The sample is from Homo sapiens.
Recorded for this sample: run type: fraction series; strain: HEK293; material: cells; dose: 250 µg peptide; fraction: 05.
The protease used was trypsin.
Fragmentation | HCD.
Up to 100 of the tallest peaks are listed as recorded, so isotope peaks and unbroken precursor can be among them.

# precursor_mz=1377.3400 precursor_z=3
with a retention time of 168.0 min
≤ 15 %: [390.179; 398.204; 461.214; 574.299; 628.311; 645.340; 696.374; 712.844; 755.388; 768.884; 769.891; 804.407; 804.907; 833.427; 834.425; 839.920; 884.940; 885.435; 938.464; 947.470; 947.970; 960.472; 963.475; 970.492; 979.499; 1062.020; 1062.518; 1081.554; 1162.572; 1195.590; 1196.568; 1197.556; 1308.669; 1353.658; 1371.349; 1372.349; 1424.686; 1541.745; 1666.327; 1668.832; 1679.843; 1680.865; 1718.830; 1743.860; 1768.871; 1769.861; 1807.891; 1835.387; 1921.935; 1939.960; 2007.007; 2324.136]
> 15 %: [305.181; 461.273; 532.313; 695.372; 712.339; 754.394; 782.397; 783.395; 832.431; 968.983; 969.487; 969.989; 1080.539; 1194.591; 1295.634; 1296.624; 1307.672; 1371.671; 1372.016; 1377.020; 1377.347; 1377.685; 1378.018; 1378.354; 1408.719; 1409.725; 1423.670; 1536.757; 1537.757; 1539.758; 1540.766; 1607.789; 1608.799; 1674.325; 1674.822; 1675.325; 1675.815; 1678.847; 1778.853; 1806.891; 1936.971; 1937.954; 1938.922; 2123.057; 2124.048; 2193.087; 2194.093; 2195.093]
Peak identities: 305.181 y3 +SAK; 461.273 y5 +GV; 532.313 y6 +A; 695.372 y7 +Y; 832.431 y8 +H; 979.499 y9 +F; 1080.539 y10 +T; 1194.591 y11 +N; 1307.672 y12 +L; 1408.719 y13 +T; 1539.758 y14 +M; 1768.871 y16 +TQ; 884.940 y16²⁺; 1936.971 y18 +PA; 968.983 y18²⁺; 2123.057 y20 +GE; 1062.020 y20²⁺; 1353.658 y26²⁺; 1674.325 y33²⁺; 390.179 b3 +FNQ; 461.214 b4 +A; 574.299 b5 +I; 645.340 b6 +A; 782.397 b7 +H; 1196.568 b11; 1295.634 b12 +V; 1423.670 b14 +GA; 712.339 b14²⁺; 1536.757 b15 +L; 768.884 b15²⁺; 1607.789 b16 +A; 804.407 b16²⁺; 1678.847 b17 +A; 839.920 b17²⁺; 1806.891 b18 +Q; 947.470 b19²⁺ +S; 2007.007 b20 +L; 2193.087 b22 +GE; 1062.518 y10-H2O; 960.472 y18-NH3²⁺; 628.311 b6-NH3; 938.464 b19-H2O²⁺; 754.394 a7; 1371.349 parent-NH3³⁺; 1377.020 parent³⁺; 398.204 int(PATQ); 696.374 y7 iso1; 712.844 b14²⁺ iso1; 783.395 b7 iso1; 804.907 b16²⁺ iso1; 833.427 y8 iso1; 834.425 y8 iso2; 885.435 y16²⁺ iso1; 947.970 b19²⁺ iso1; 969.487 y18²⁺ iso1; 969.989 y18²⁺ iso2; 970.492 y18²⁺ iso3; 1195.590 y11 iso1; 1308.669 y12 iso1; 1377.347 parent³⁺ iso1; 1377.685 parent³⁺ iso2; 1378.018 parent³⁺ iso3; 1409.725 y13 iso1; 1537.757 b15 iso1; 1540.766 y14 iso1; 1608.799 b16 iso1; 1674.822 y33²⁺ iso1; 1675.325 y33²⁺ iso2; 1675.815 y33²⁺ iso3; 1679.843 b17 iso1; 1769.861 y16 iso1; 1807.891 b18 iso1; 2124.048 y20 iso1; 2194.093 b22 iso1; 2195.093 b22 iso2
Likeliest peptide: FNQAIAHPGEMVGALAAQSLGEPATQMTLNTFHYAGVSAK as its M+1 isotope (prob. 90%)
Modified residues: none; Chemical formula: C182H282N50O56S2; Intensity explained: 81%; Bonds covered: 27 of 39; Precursor neutral mass: 4128.998 Da (M+1 peak); Residues the ladder does not order: F1-Q3, P8-M11, G13-A14, G21-E22, P23-A24, T25-Q26, G36-V37, S38-K40